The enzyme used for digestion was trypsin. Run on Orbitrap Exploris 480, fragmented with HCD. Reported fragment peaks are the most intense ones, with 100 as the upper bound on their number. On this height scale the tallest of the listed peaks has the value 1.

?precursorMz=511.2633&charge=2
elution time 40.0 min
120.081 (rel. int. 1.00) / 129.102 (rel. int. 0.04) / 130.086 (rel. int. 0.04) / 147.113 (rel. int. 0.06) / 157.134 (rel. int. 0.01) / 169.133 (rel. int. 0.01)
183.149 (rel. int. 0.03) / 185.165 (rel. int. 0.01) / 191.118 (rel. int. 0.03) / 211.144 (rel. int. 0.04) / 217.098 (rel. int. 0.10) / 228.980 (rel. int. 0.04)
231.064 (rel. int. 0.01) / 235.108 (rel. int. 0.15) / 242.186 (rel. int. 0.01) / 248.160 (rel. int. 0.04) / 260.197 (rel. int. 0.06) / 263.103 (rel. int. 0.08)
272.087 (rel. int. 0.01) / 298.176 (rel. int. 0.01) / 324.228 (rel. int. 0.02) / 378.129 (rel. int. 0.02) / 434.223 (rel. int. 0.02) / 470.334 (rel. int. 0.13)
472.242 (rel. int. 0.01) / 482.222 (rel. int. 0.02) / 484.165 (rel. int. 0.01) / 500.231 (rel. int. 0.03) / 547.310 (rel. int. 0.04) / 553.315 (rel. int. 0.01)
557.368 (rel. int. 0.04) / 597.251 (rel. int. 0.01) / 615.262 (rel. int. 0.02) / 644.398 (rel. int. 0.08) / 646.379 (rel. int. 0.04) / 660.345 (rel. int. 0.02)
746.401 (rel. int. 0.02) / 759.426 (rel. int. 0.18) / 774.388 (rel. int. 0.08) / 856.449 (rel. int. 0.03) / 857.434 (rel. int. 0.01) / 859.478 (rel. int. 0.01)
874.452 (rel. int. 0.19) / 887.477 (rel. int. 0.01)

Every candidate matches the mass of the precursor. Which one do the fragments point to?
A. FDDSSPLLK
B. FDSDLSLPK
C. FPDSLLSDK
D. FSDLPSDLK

A, that is, FDDSSPLLK. The b and y ion matches total 9 for A, 5 for B, 2 for C and 4 for D.

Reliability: secure, 99%
Peak annotations:
* 120.081 = F immonium
* 874.452 = y8
* 759.426 = y7
* 235.108 = a2
* 470.334 = y4
* 263.103 = b2
* 644.398 = y6
* 260.197 = y2
* 147.113 = y1
* 211.144 = int. PL
* 557.368 = y5
* 130.086 = y1-NH3
* 129.102 = y1-H2O
* 183.149 = int. PL-CO
* 856.449 = y8-H2O
* 324.228 = int. PLL
* 378.129 = b3
* 298.176 = int. SPL
* 857.434 = y8-NH3
* 242.186 = y2-H2O
Further peaks fit a co-eluting peptide: LREFNNIVLADTK, charge 3, m/z 511.62; its peaks: y2 248.160, y4 434.223, y5 547.310, y6 646.379, b5 660.345, b6 774.388, b7 887.477